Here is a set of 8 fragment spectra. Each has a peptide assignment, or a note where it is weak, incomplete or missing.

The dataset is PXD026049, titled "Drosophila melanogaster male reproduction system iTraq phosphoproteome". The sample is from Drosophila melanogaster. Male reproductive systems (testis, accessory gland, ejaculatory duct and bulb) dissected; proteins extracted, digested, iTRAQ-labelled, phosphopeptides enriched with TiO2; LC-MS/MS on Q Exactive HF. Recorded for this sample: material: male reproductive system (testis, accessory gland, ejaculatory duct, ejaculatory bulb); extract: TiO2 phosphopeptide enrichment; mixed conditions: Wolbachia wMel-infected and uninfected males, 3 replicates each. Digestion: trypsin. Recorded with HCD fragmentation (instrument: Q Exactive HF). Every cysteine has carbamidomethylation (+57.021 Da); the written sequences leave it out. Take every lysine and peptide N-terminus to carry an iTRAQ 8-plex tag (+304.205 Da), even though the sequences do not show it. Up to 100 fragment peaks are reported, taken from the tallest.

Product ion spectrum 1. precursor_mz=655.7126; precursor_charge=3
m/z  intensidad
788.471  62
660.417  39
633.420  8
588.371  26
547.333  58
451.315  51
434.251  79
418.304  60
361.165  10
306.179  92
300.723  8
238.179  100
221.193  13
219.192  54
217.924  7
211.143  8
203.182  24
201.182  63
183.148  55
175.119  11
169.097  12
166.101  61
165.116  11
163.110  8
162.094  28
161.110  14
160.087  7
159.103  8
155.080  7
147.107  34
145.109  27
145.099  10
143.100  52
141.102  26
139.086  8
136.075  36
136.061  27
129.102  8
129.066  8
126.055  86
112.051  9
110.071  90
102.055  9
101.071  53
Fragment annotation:
y1+ +K 451.315
y2+ +H 588.371
b1+ +E 434.251
b2+ +I 547.333
b3+ +L 660.417
b4+ +Q 788.471
immonium Q 101.071
immonium E 102.055
immonium H 110.071
immonium Y 136.075
Sequence: EILQPIYTDHK, high, 85%
Calculated mass: 1964.1192 Da | Bonds covered: 6 of 10 | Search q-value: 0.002

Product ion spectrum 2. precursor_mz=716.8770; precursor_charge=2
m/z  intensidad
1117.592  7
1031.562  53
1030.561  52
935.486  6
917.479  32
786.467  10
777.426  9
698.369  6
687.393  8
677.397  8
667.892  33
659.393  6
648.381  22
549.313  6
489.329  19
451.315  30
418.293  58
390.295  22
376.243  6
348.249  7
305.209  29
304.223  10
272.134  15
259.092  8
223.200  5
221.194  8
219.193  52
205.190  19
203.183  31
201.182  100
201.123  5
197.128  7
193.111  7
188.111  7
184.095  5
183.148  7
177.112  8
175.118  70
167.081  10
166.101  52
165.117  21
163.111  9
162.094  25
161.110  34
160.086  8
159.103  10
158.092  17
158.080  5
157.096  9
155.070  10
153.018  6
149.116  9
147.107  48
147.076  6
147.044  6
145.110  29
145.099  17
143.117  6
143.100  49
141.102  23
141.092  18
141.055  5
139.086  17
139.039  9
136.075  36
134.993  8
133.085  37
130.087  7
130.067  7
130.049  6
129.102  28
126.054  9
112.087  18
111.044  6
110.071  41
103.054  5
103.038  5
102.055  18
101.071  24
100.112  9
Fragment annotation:
y1+ +R 175.118
y4+ +LFN 549.313
y5+ +V 648.381
y6+ +E 777.426
b1+ +L 418.293
b2+ +A 489.329
y1-NH3+ 158.092
y2-NH3+ 272.134
y8-H3PO4+ 917.479
b4-H3PO4+ 687.393
b5-H3PO4+ 786.467
a1+ 390.295
precursor-H3PO4++ 667.892
immonium E 102.055
immonium R-NH3 112.087
Sequence: LAS[Phospho]EVLFNR, high, 90%
Calculated mass: 1431.7430 Da | Bonds covered: 6 of 8 | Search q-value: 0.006 | Protein: AT21895p (CG30384;CG30385;CG11074, Q7JRQ1) | Protein positions: 125-133

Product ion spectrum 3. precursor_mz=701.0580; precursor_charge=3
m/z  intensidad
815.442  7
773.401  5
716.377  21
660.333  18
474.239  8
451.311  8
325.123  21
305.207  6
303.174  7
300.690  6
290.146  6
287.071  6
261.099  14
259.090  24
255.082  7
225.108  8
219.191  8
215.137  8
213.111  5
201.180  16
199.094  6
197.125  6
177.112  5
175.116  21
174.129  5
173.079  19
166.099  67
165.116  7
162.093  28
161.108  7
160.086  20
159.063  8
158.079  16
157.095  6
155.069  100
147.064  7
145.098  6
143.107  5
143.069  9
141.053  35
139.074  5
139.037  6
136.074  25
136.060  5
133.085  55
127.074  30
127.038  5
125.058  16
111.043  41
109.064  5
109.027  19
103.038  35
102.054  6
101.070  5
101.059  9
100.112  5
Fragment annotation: no ion series assigned
Sequence: not identified

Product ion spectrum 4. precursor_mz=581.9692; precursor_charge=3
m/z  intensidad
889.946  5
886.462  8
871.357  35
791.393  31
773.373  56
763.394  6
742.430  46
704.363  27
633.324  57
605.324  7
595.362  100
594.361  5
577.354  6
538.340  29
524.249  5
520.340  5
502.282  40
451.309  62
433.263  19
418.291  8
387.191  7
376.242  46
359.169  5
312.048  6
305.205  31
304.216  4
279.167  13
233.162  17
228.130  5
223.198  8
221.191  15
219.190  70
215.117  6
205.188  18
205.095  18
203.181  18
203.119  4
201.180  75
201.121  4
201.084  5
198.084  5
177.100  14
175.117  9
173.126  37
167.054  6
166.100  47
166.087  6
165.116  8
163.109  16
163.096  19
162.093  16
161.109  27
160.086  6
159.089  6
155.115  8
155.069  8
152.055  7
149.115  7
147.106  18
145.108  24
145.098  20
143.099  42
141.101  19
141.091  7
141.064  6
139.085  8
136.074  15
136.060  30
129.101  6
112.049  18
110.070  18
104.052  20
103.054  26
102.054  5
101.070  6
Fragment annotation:
y1+ +K 451.309
y2+ +S 538.340
y3+ +G 595.362
y4+ +F 742.430
b1+ +A 376.242
b2+ +G 433.263
y3-H2O+ 577.354
b3-H3PO4+ 502.282
b4-H3PO4+ 633.324
b5-H3PO4+ 704.363
b6-H3PO4+ 791.393
b6-H2O+ 871.357
immonium M 104.052
tag ion 305.205
Sequence: AGS[Phospho]MASIFGSK, very high, 99%
Calculated mass: 1742.8888 Da | Bonds covered: 6 of 10 | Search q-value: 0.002

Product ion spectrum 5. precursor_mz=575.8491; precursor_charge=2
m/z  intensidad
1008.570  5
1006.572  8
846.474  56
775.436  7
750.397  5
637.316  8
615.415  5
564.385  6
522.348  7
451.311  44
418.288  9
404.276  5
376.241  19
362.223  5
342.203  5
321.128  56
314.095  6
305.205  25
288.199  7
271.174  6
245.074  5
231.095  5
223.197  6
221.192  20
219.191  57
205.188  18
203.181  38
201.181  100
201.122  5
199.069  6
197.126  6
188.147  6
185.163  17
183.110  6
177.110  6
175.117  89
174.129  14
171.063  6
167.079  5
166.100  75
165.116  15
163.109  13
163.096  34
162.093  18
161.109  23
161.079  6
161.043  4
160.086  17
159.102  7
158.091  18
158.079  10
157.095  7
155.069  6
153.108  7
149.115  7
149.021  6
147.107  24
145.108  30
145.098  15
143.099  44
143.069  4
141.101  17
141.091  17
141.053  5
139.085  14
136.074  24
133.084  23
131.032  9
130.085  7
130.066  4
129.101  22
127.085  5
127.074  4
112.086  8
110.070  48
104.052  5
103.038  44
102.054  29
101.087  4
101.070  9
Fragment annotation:
y1+ +R 175.117
y2+ +L 288.199
y5+ +TIL 615.415
y6+ +C 775.436
b1+ +A 376.241
b3+ +CT 637.316
b4+ +I 750.397
y1-NH3+ 158.091
y2-NH3+ 271.174
immonium R-NH3 112.086
Sequence: ACTILLR, moderate, 75%

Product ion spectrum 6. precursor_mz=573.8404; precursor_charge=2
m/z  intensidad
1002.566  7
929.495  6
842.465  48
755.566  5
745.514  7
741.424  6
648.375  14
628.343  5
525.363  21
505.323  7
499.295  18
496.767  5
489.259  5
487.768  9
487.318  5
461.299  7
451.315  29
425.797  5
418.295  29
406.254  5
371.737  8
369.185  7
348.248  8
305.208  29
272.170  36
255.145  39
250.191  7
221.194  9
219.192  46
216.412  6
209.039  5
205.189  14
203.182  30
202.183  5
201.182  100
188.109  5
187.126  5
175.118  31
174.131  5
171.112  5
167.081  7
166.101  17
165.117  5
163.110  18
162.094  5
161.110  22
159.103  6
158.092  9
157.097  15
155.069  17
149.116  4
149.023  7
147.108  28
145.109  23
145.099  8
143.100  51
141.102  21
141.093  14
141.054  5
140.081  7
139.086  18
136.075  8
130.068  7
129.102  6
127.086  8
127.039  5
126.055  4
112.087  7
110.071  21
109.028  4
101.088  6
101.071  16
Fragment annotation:
y1+ +R 175.118
y2+ +P 272.170
y4+ +IN 499.295
y5+ +E 628.343
y6+ +L 741.424
b1+ +T 406.254
b3+ +LE 648.375
y1-NH3+ 158.092
y2-NH3+ 255.145
y3-NH3+ 369.185
immonium R-NH3 112.087
Sequence: TLEINPR, moderate, 80%

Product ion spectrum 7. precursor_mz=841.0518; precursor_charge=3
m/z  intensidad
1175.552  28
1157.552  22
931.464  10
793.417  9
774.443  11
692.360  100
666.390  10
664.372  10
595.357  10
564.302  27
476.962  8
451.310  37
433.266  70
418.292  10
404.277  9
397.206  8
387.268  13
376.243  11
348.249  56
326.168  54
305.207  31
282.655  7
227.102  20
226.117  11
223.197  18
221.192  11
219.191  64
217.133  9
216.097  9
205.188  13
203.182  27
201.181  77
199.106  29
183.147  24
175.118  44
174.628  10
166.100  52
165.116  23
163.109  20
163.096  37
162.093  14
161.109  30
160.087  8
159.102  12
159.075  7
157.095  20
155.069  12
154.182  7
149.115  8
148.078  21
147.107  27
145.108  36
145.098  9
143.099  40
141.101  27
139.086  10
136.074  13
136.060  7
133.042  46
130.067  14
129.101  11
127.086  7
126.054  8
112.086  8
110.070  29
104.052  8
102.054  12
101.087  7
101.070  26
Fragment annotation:
y1+ +R 175.118
y3+ +VL 387.268
y7+ 793.417
b1+ +Q 433.266
b2+ +M 564.302
b3+ +Q 692.360
y11-H3PO4+ 1175.552
a3+ 664.372
internal-PLD 326.168
internal-PLDA 397.206
immonium Q 101.070
immonium E 102.054
immonium M 104.052
immonium H 110.070
immonium R-NH3 112.086
immonium C(cam) 133.042
tag ion 305.207
Sequence: QMQPLDACPESS[Phospho]GPHDVLR, very low, 20%; QMQPLDACPES[Phospho]SGPHDVLR, very low, 10%
Localization is not certain.

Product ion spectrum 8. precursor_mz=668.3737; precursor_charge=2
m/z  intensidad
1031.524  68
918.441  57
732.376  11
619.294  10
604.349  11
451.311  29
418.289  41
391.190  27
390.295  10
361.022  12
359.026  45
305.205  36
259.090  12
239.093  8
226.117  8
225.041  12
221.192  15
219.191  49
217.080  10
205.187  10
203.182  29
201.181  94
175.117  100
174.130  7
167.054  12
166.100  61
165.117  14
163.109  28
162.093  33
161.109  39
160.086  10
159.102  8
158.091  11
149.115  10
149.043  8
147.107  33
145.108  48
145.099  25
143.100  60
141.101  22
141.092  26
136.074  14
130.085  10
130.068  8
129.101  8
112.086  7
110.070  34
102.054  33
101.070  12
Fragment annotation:
y1+ +R 175.117
y3+ +SE 391.190
y5+ +VE 619.294
y6+ +L 732.376
y8+ +GE 918.441
b1+ +I 418.289
b3+ +GE 604.349
y1-NH3+ 158.091
a1+ 390.295
immonium E 102.054
immonium R-NH3 112.086
tag ion 305.205
Sequence: IGELVESER, moderate, 65%